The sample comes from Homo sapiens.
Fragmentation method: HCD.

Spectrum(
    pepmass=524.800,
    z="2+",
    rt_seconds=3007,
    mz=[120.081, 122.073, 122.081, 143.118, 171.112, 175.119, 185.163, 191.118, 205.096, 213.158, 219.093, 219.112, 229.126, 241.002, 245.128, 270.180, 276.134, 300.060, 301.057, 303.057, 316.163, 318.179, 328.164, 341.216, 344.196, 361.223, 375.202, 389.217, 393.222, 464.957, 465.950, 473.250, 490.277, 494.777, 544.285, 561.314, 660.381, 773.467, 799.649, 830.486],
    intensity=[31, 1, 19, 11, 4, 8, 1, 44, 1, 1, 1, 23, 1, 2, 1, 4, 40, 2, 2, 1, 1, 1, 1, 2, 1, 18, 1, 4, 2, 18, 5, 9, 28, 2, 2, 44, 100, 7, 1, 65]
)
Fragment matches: y1+ at 175.119, y3+ at 393.222, y4+ at 490.277, y5+ at 561.314, y6+ at 660.381, y7+ at 773.467, y8+ at 830.486, b2+ at 219.112, b3+ at 276.134, b4+ at 389.217, y2-NH3+ at 229.126, y4-NH3+ at 473.250, y5-NH3+ at 544.285, a2+ at 191.118, a4+ at 361.223, internal-GI-CO at 143.118, internal-GI at 171.112, internal-IV-CO at 185.163, internal-FG at 205.096, internal-IV at 213.158, internal-PF at 245.128, internal-GIV at 270.180, internal-APF at 316.163, internal-FGI at 318.179, internal-GIVA at 341.216, immonium F at 120.081
Top candidate: AFGIVAPFAR
Certainty: 99%
Bonds covered: 7 of 9 | Protein's organism: Homo sapiens | Measured neutral mass: 1047.585 Da